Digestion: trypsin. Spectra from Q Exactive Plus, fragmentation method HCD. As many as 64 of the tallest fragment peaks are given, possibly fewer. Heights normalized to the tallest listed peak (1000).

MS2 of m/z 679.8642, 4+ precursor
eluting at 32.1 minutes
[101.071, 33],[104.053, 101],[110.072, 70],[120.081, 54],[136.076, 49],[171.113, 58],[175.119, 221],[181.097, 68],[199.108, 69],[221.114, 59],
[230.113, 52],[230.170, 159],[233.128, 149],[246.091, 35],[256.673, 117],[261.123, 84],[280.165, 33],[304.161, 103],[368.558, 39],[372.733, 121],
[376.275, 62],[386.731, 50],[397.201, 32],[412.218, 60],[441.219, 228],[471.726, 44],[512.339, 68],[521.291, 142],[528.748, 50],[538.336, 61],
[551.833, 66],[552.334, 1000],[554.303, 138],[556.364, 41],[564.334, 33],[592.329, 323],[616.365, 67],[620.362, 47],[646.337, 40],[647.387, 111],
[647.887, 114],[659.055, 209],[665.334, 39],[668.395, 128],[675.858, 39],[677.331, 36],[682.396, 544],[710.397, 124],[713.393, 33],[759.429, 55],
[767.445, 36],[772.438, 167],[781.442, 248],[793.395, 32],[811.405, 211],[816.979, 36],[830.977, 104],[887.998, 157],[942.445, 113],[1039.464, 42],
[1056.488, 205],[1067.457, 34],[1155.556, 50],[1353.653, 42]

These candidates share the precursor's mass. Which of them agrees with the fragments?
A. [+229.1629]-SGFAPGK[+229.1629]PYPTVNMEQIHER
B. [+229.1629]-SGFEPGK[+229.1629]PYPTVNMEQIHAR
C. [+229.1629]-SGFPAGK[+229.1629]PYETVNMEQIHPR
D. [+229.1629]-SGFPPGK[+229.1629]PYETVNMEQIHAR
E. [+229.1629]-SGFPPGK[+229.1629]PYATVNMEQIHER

It is A, [+229.1629]-SGFAPGK[+229.1629]PYPTVNMEQIHER. The number of matched b and y ions is 20 for A, 2 for B, 7 for C, 2 for D and 15 for E.

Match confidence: 0.99
Fragment ions: imm Q 101.071, imm M 104.053, imm H 110.072, imm F 120.081, imm Y 136.076, int PT-CO 171.113, y1 175.119, int PT-H2O 181.097, int PT 199.108, y3²⁺ 221.114, intact tag 230.170, int PY-CO 233.128, int NM 246.091, int PY 261.123, y2 304.161, y6-H2O²⁺ 397.201, int PTVN 412.218, y3 441.219, y7²⁺ 471.726, int PGK[+229.1629] 512.339, b3 521.291, y8²⁺ 528.748, b7²⁺ 552.334, y4 554.303, a4 564.334, b4 592.329, y5-NH3 665.334, y11²⁺ 677.331, b9²⁺ 682.396, b11-H2O²⁺ 772.438, b11²⁺ 781.442, y6-H2O 793.395, y6 811.405, b12²⁺ 830.977, b13²⁺ 887.998, y7 942.445, y8-NH3 1039.464, y8 1056.488, y9 1155.556, y11 1353.653